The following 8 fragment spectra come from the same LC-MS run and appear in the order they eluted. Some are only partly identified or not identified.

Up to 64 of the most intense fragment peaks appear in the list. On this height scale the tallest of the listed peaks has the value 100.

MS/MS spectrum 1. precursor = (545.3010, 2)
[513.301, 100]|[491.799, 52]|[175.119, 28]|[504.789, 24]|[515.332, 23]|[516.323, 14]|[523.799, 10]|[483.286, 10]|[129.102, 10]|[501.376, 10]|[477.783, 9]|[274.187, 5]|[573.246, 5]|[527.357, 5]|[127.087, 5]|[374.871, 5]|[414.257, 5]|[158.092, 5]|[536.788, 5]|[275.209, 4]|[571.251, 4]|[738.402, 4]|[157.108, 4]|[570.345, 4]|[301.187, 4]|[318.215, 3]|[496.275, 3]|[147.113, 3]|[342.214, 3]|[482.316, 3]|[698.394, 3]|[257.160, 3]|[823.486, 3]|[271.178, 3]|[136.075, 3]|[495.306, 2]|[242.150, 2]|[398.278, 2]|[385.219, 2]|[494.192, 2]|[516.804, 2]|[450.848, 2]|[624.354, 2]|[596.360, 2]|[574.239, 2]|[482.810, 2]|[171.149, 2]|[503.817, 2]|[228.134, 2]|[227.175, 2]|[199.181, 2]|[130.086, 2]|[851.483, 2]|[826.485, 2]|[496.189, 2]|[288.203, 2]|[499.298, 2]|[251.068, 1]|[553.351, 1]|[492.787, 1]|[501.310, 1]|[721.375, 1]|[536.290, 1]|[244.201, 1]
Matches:
- RK(+43.01)NM(+15.99)VNIR (40%)
Observed mass: 1088.587 Da
Annotation:
[513.301, 100] p-CH4SO^2+|[491.799, 52] ?|[175.119, 28] y1|[504.789, 24] ?|[515.332, 23] ?|[516.323, 14] ?|[523.799, 10] ?|[483.286, 10] ?|[129.102, 10] ?|[501.376, 10] ?|[477.783, 9] ?|[274.187, 5] ?|[573.246, 5] ?|[527.357, 5] ?|[127.087, 5] ?|[374.871, 5] ?|[414.257, 5] a3|[158.092, 5] y1-NH3|[536.788, 5] p-NH3^2+|[275.209, 4] ?|[571.251, 4] ?|[738.402, 4] b6-CH4SO|[157.108, 4] y1-H2O|[570.345, 4] ?|[301.187, 4] ?|[318.215, 3] ?|[496.275, 3] ?|[147.113, 3] ?|[342.214, 3] ?|[482.316, 3] ?|[698.394, 3] y6-CH4SO|[257.160, 3] ?|[823.486, 3] ?|[271.178, 3] y2-NH3|[136.075, 3] ?|[495.306, 2] ?|[242.150, 2] ?|[398.278, 2] ?|[385.219, 2] y3-NH3|[494.192, 2] ?|[516.804, 2] ?|[450.848, 2] ?|[624.354, 2] b5-CH4SO|[596.360, 2] ?|[574.239, 2] ?|[482.810, 2] ?|[171.149, 2] ?|[503.817, 2] ?|[228.134, 2] ?|[227.175, 2] ?|[199.181, 2] ?|[130.086, 2] ?|[851.483, 2] b7-CH4SO|[826.485, 2] ?|[496.189, 2] ?|[288.203, 2] y2|[499.298, 2] ?|[251.068, 1] ?|[553.351, 1] ?|[492.787, 1] ?|[501.310, 1] y4|[721.375, 1] ?|[536.290, 1] p-H2O^2+|[244.201, 1] ?

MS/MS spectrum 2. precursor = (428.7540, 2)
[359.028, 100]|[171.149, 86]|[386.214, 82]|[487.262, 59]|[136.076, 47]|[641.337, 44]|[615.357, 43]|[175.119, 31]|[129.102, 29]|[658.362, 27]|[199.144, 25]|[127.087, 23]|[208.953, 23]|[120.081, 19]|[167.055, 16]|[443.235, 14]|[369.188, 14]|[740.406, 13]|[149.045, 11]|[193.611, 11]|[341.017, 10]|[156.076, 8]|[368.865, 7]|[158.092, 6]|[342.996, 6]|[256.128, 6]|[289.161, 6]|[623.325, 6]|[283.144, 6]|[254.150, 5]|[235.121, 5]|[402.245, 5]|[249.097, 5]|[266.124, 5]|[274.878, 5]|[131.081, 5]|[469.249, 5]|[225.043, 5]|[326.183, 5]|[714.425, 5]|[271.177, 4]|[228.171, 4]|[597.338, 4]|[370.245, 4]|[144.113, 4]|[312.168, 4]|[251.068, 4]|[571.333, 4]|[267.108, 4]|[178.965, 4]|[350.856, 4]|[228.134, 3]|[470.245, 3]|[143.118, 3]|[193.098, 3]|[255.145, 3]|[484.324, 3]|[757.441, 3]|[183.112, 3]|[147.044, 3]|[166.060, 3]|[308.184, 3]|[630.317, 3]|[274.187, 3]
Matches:
- VVK(+43.01)TPGGR (85%)
Modified residues: carbamylation on K3; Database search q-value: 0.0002; Organism: Salpingoeca rosetta; Observed mass: 855.493 Da
Annotation:
[359.028, 100] ?|[171.149, 86] a2|[386.214, 82] y4|[487.262, 59] y5|[136.076, 47] ?|[641.337, 44] y6-NH3|[615.357, 43] ?|[175.119, 31] y1|[129.102, 29] ?|[658.362, 27] y6|[199.144, 25] b2|[127.087, 23] ?|[208.953, 23] ?|[120.081, 19] ?|[167.055, 16] ?|[443.235, 14] ?|[369.188, 14] y4-NH3|[740.406, 13] y7-NH3|[149.045, 11] ?|[193.611, 11] y4^2+|[341.017, 10] ?|[156.076, 8] ?|[368.865, 7] ?|[158.092, 6] y1-NH3|[342.996, 6] ?|[256.128, 6] int(TPG)|[289.161, 6] y3|[623.325, 6] ?|[283.144, 6] ?|[254.150, 5] ?|[235.121, 5] ?|[402.245, 5] ?|[249.097, 5] ?|[266.124, 5] ?|[274.878, 5] ?|[131.081, 5] ?|[469.249, 5] y5-H2O|[225.043, 5] ?|[326.183, 5] ?|[714.425, 5] ?|[271.177, 4] int(VK(+43.01))|[228.171, 4] ?|[597.338, 4] ?|[370.245, 4] b3|[144.113, 4] ?|[312.168, 4] ?|[251.068, 4] ?|[571.333, 4] ?|[267.108, 4] ?|[178.965, 4] ?|[350.856, 4] ?|[228.134, 3] ?|[470.245, 3] ?|[143.118, 3] ?|[193.098, 3] ?|[255.145, 3] ?|[484.324, 3] ?|[757.441, 3] ?|[183.112, 3] ?|[147.044, 3] ?|[166.060, 3] ?|[308.184, 3] ?|[630.317, 3] ?|[274.187, 3] ?

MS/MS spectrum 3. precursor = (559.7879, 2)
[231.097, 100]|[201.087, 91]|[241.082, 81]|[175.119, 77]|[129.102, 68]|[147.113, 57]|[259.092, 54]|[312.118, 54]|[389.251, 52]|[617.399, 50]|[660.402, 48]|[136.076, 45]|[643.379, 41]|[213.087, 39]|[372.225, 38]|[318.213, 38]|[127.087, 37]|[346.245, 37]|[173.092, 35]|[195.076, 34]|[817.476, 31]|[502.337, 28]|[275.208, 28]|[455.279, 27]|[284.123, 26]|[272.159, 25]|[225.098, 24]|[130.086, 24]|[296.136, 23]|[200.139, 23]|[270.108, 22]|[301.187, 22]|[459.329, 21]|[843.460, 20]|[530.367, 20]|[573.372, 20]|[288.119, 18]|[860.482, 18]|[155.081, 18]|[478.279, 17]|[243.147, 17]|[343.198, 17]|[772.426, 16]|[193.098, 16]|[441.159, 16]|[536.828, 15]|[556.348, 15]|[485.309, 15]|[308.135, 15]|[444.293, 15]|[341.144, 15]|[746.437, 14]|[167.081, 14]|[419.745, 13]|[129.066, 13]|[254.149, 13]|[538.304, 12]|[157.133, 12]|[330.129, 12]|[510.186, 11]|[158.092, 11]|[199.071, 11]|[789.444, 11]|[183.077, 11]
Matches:
- EEAESAIAK(+43.01)K (90%)
Modified residues: carbamylation on K9; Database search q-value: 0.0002; Observed mass: 1117.561 Da
Annotation:
[231.097, 100] a2|[201.087, 91] int(EA)|[241.082, 81] b2-H2O|[175.119, 77] ?|[129.102, 68] y1-H2O|[147.113, 57] y1|[259.092, 54] b2|[312.118, 54] b3-H2O|[389.251, 52] y3|[617.399, 50] ?|[660.402, 48] y6|[136.076, 45] ?|[643.379, 41] y6-NH3|[213.087, 39] ?|[372.225, 38] y3-NH3|[318.213, 38] y2|[127.087, 37] ?|[346.245, 37] ?|[173.092, 35] int(EA-CO)|[195.076, 34] ?|[817.476, 31] ?|[502.337, 28] y4|[275.208, 28] ?|[455.279, 27] ?|[284.123, 26] ?|[272.159, 25] int(SAI)|[225.098, 24] ?|[130.086, 24] y1-NH3|[296.136, 23] ?|[200.139, 23] ?|[270.108, 22] int(AES-H2O)|[301.187, 22] y2-NH3|[459.329, 21] ?|[843.460, 20] y8-NH3|[530.367, 20] ?|[573.372, 20] y5|[288.119, 18] int(AES)|[860.482, 18] y8|[155.081, 18] ?|[478.279, 17] ?|[243.147, 17] int(AK(+43.01))|[343.198, 17] int(SAIA)|[772.426, 16] y7-NH3|[193.098, 16] ?|[441.159, 16] b4-H2O|[536.828, 15] ?|[556.348, 15] y5-NH3|[485.309, 15] y4-NH3|[308.135, 15] ?|[444.293, 15] ?|[341.144, 15] ?|[746.437, 14] ?|[167.081, 14] ?|[419.745, 13] ?|[129.066, 13] ?|[254.149, 13] int(SAI-H2O)|[538.304, 12] ?|[157.133, 12] ?|[330.129, 12] b3|[510.186, 11] ?|[158.092, 11] ?|[199.071, 11] ?|[789.444, 11] y7|[183.077, 11] int(EA-H2O)

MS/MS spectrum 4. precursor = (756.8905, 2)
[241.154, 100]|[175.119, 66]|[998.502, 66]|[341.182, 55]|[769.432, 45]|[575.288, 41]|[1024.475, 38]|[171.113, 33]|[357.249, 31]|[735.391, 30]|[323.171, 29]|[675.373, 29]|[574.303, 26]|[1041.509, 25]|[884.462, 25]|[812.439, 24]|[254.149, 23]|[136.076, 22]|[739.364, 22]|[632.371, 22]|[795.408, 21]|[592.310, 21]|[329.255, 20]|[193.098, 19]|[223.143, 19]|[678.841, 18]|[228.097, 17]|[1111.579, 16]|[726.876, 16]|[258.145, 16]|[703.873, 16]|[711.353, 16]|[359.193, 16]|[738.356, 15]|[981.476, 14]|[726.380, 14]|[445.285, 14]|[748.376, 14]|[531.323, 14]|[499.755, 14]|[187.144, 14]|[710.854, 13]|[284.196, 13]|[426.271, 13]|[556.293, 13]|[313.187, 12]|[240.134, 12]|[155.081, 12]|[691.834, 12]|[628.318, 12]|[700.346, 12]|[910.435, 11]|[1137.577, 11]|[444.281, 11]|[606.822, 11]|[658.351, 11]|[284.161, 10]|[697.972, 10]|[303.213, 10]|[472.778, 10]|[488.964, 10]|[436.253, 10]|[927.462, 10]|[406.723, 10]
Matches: not identified
Observed mass: 1511.766 Da

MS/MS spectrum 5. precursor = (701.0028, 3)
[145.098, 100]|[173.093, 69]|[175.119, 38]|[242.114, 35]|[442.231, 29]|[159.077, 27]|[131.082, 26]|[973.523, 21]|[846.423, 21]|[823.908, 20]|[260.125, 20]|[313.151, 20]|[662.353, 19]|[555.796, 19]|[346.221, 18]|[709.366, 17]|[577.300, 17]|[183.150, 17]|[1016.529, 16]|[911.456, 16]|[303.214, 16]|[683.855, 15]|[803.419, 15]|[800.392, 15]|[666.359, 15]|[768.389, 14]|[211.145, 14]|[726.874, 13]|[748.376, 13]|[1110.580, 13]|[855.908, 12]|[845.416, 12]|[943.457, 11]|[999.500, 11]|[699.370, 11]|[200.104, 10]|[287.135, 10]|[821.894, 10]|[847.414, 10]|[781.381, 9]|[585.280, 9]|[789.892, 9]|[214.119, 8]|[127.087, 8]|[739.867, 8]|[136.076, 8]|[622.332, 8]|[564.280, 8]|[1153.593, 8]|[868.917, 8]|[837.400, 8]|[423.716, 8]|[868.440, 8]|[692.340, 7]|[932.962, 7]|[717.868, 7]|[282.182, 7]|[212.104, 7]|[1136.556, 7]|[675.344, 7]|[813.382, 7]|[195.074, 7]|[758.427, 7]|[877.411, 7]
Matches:
- TASAQM(+15.99)EGGVHGLHSFEK(+43.01)R (85%)
Modified residues: oxidation on M6 and carbamylation on K18; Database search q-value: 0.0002; Organism: Salpingoeca rosetta; Observed mass: 2099.987 Da
Annotation:
[145.098, 100] a2|[173.093, 69] b2|[175.119, 38] y1|[242.114, 35] b3-H2O|[442.231, 29] ?|[159.077, 27] int(AS)|[131.082, 26] int(AS-CO)|[973.523, 21] ?|[846.423, 21] y6|[823.908, 20] ?|[260.125, 20] b3|[313.151, 20] b4-H2O|[662.353, 19] ?|[555.796, 19] ?|[346.221, 18] y2|[709.366, 17] y5|[577.300, 17] y9^2+|[183.150, 17] ?|[1016.529, 16] y8|[911.456, 16] ?|[303.214, 16] ?|[683.855, 15] y12^2+|[803.419, 15] ?|[800.392, 15] ?|[666.359, 15] ?|[768.389, 14] ?|[211.145, 14] ?|[726.874, 13] ?|[748.376, 13] y13^2+|[1110.580, 13] ?|[855.908, 12] ?|[845.416, 12] ?|[943.457, 11] ?|[999.500, 11] y8-NH3|[699.370, 11] ?|[200.104, 10] int(AQ)|[287.135, 10] int(SAQ)|[821.894, 10] y14^2+|[847.414, 10] ?|[781.381, 9] ?|[585.280, 9] ?|[789.892, 9] y14-CH4SO^2+|[214.119, 8] int(GGV)|[127.087, 8] ?|[739.867, 8] y13-NH3^2+|[136.076, 8] ?|[622.332, 8] y4|[564.280, 8] ?|[1153.593, 8] y9|[868.917, 8] ?|[837.400, 8] ?|[423.716, 8] y6^2+|[868.440, 8] ?|[692.340, 7] y5-NH3|[932.962, 7] ?|[717.868, 7] ?|[282.182, 7] ?|[212.104, 7] ?|[1136.556, 7] y9-NH3|[675.344, 7] y12-NH3^2+|[813.382, 7] y14-NH3^2+|[195.074, 7] ?|[758.427, 7] ?|[877.411, 7] y15-NH3^2+

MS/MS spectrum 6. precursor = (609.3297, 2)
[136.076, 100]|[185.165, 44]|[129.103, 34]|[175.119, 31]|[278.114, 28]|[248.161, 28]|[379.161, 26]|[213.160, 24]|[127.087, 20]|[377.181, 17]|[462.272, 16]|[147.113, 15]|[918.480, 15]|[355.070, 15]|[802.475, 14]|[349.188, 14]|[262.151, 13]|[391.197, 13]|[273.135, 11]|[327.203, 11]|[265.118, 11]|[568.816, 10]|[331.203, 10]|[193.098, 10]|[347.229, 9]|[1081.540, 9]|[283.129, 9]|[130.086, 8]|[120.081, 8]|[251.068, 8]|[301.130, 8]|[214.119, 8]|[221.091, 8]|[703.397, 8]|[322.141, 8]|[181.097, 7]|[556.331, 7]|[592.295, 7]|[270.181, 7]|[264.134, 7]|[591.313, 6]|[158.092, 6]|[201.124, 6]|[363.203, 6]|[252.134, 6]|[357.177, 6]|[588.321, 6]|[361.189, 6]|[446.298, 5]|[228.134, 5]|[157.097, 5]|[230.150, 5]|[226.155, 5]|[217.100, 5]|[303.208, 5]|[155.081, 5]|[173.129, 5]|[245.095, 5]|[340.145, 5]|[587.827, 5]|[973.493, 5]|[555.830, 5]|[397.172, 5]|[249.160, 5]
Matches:
- M(+15.99)PK(+43.01)VQEVVTK (40%)
Observed mass: 1216.645 Da
Annotation:
[136.076, 100] ?|[185.165, 44] ?|[129.103, 34] y1-H2O|[175.119, 31] ?|[278.114, 28] ?|[248.161, 28] y2|[379.161, 26] ?|[213.160, 24] ?|[127.087, 20] ?|[377.181, 17] ?|[462.272, 16] ?|[147.113, 15] y1|[918.480, 15] ?|[355.070, 15] ?|[802.475, 14] y7|[349.188, 14] ?|[262.151, 13] ?|[391.197, 13] ?|[273.135, 11] ?|[327.203, 11] ?|[265.118, 11] ?|[568.816, 10] ?|[331.203, 10] ?|[193.098, 10] ?|[347.229, 9] y3|[1081.540, 9] ?|[283.129, 9] ?|[130.086, 8] y1-NH3|[120.081, 8] ?|[251.068, 8] ?|[301.130, 8] ?|[214.119, 8] ?|[221.091, 8] ?|[703.397, 8] y6|[322.141, 8] ?|[181.097, 7] b2-CH4SO|[556.331, 7] ?|[592.295, 7] ?|[270.181, 7] ?|[264.134, 7] ?|[591.313, 6] ?|[158.092, 6] ?|[201.124, 6] ?|[363.203, 6] ?|[252.134, 6] ?|[357.177, 6] ?|[588.321, 6] ?|[361.189, 6] ?|[446.298, 5] y4|[228.134, 5] ?|[157.097, 5] ?|[230.150, 5] y2-H2O|[226.155, 5] ?|[217.100, 5] a2|[303.208, 5] ?|[155.081, 5] ?|[173.129, 5] ?|[245.095, 5] b2|[340.145, 5] ?|[587.827, 5] ?|[973.493, 5] ?|[555.830, 5] ?|[397.172, 5] ?|[249.160, 5] ?

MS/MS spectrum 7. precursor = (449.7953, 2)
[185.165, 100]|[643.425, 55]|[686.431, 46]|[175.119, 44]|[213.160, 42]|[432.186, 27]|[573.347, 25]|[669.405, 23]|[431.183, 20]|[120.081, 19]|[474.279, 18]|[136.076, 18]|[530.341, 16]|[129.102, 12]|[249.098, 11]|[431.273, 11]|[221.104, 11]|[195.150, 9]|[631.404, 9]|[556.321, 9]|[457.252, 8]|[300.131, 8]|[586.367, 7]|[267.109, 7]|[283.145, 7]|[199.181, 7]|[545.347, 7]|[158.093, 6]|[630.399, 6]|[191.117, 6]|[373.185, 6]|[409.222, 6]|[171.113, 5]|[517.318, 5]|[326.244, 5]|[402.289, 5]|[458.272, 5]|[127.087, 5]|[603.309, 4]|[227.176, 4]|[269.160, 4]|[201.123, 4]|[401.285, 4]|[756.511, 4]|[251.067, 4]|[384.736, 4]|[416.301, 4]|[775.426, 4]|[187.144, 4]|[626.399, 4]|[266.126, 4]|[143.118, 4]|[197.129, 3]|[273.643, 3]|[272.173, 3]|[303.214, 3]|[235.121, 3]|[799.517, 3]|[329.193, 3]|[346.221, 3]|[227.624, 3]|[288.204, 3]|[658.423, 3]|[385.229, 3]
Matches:
- VILVQK(+43.01)R (90%)
Modified residues: carbamylation on K6; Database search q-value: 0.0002; Organism: Salpingoeca rosetta; Observed mass: 897.576 Da
Annotation:
[185.165, 100] a2|[643.425, 55] ?|[686.431, 46] y5|[175.119, 44] y1|[213.160, 42] b2|[432.186, 27] ?|[573.347, 25] y4|[669.405, 23] y5-NH3|[431.183, 20] ?|[120.081, 19] ?|[474.279, 18] y3|[136.076, 18] ?|[530.341, 16] ?|[129.102, 12] ?|[249.098, 11] ?|[431.273, 11] ?|[221.104, 11] ?|[195.150, 9] b2-H2O|[631.404, 9] ?|[556.321, 9] y4-NH3|[457.252, 8] y3-NH3|[300.131, 8] ?|[586.367, 7] ?|[267.109, 7] ?|[283.145, 7] ?|[199.181, 7] int(IL-CO)|[545.347, 7] ?|[158.093, 6] y1-NH3|[630.399, 6] ?|[191.117, 6] ?|[373.185, 6] ?|[409.222, 6] ?|[171.113, 5] ?|[517.318, 5] ?|[326.244, 5] b3|[402.289, 5] ?|[458.272, 5] ?|[127.087, 5] ?|[603.309, 4] ?|[227.176, 4] int(IL)|[269.160, 4] ?|[201.123, 4] ?|[401.285, 4] ?|[756.511, 4] ?|[251.067, 4] ?|[384.736, 4] ?|[416.301, 4] ?|[775.426, 4] ?|[187.144, 4] ?|[626.399, 4] ?|[266.126, 4] ?|[143.118, 4] ?|[197.129, 3] ?|[273.643, 3] ?|[272.173, 3] ?|[303.214, 3] ?|[235.121, 3] ?|[799.517, 3] y6|[329.193, 3] y2-NH3|[346.221, 3] y2|[227.624, 3] ?|[288.204, 3] ?|[658.423, 3] ?|[385.229, 3] ?

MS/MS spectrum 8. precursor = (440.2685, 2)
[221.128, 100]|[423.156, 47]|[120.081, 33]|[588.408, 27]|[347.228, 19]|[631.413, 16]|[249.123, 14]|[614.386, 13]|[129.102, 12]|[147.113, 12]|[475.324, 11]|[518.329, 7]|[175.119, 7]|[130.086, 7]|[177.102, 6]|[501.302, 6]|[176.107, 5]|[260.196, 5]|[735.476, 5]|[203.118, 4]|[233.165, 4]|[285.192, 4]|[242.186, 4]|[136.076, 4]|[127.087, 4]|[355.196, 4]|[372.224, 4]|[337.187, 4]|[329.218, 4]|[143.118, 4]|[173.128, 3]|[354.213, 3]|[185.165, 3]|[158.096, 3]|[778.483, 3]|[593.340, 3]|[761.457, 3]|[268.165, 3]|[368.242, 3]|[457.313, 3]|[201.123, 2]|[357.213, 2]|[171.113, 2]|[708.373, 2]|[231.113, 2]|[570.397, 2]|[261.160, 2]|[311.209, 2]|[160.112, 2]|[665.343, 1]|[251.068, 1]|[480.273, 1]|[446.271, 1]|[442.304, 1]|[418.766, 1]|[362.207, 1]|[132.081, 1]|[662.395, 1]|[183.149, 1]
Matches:
- TFLK(+43.01)SIK (90%)
Modified residues: carbamylation on K4; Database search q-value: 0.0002; Organism: Salpingoeca rosetta; Observed mass: 878.522 Da
Annotation:
[221.128, 100] a2|[423.156, 47] ?|[120.081, 33] imm(F)|[588.408, 27] ?|[347.228, 19] y3|[631.413, 16] y5|[249.123, 14] b2|[614.386, 13] y5-NH3|[129.102, 12] y1-H2O|[147.113, 12] y1|[475.324, 11] ?|[518.329, 7] y4|[175.119, 7] ?|[130.086, 7] y1-NH3|[177.102, 6] ?|[501.302, 6] y4-NH3|[176.107, 5] ?|[260.196, 5] y2|[735.476, 5] ?|[203.118, 4] ?|[233.165, 4] int(FL-CO)|[285.192, 4] int(LK(+43.01))|[242.186, 4] y2-H2O|[136.076, 4] ?|[127.087, 4] ?|[355.196, 4] ?|[372.224, 4] int(LK(+43.01)S)|[337.187, 4] ?|[329.218, 4] y3-H2O|[143.118, 4] ?|[173.128, 3] int(SI-CO)|[354.213, 3] int(LK(+43.01)S-H2O)|[185.165, 3] ?|[158.096, 3] ?|[778.483, 3] y6|[593.340, 3] ?|[761.457, 3] y6-NH3|[268.165, 3] ?|[368.242, 3] ?|[457.313, 3] ?|[201.123, 2] int(SI)|[357.213, 2] ?|[171.113, 2] ?|[708.373, 2] ?|[231.113, 2] b2-H2O|[570.397, 2] ?|[261.160, 2] int(FL)|[311.209, 2] ?|[160.112, 2] ?|[665.343, 1] ?|[251.068, 1] ?|[480.273, 1] ?|[446.271, 1] ?|[442.304, 1] ?|[418.766, 1] ?|[362.207, 1] b3|[132.081, 1] ?|[662.395, 1] ?|[183.149, 1] ?

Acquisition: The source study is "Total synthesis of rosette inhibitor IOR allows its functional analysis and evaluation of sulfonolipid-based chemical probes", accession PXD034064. The study examines the function and protein binding partners of the bacterial sulfonolipid IOR-1A, an inhibitor of rosette formation in the choanoflagellate Salpingoeca rosetta. Synthetic photoaffinity IOR probes were applied to live cells or lysates of S. rosetta and of the bacteria Algoriphagus machipongonensis and Echinicola pacifica. After UV crosslinking, probe-bound proteins were enriched and identified by chemical proteomics. The digestion used trypsin.